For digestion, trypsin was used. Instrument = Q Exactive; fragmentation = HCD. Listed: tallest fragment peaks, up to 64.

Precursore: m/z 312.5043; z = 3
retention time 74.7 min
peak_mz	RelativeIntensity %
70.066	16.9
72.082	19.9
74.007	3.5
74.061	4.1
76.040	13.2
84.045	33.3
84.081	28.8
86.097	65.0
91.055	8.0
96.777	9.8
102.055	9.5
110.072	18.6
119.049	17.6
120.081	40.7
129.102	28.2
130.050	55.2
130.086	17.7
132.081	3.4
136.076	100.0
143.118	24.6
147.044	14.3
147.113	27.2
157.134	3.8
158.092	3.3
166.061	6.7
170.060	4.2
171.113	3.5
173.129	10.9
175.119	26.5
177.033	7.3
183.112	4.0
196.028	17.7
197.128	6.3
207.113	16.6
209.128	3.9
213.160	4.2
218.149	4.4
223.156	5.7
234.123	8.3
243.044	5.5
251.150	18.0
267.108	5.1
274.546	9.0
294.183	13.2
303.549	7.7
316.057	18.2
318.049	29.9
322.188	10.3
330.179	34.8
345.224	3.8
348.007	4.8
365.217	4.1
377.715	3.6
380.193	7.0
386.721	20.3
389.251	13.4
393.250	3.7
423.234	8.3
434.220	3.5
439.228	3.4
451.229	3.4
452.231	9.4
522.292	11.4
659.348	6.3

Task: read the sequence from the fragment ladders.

The precursor appears at m/z 312.5043 with charge 3+; its neutral mass is 934.491 Da.

y-ion ladder, read starting at the C-terminus, from H2O plus a proton (19.018):
y1 147.113: +128.095 = K
y2 294.183: +147.070 = F
y3 393.250: +99.067 = V
y4 522.292: +129.042 = E
y5 659.348: +137.056 = H
Step from the final y ion to the whole peptide (MH+): 276.15 = possibly L/I + Y

Sequence with mass gaps: <gap 276.15>HEVFK.

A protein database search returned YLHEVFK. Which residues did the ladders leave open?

276.15: YL, 276.147 by calculation
The whole peptide comes to 934.491 Da, against 934.491 measured.

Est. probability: 0.99
Assigned peaks: 72.082 is immonium V; 74.061 is y1^2; 84.045 is immonium E-H2O; 84.081 is immonium K-NH3; 86.097 is immonium L/I; 102.055 is immonium E; 110.072 is immonium H; 120.081 is immonium F; 129.102 is y1-H2O; 130.086 is y1-NH3; 136.076 is immonium Y; 147.113 is y1; 197.128 is y3^2; 223.156 is internal-LH-CO; 251.150 is internal-LH; 267.108 is internal-HE; 294.183 is y2; 330.179 is y5^2; 377.715 is y6-H2O^2; 380.193 is internal-LHE; 386.721 is y6^2; 393.250 is y3; 522.292 is y4; 659.348 is y5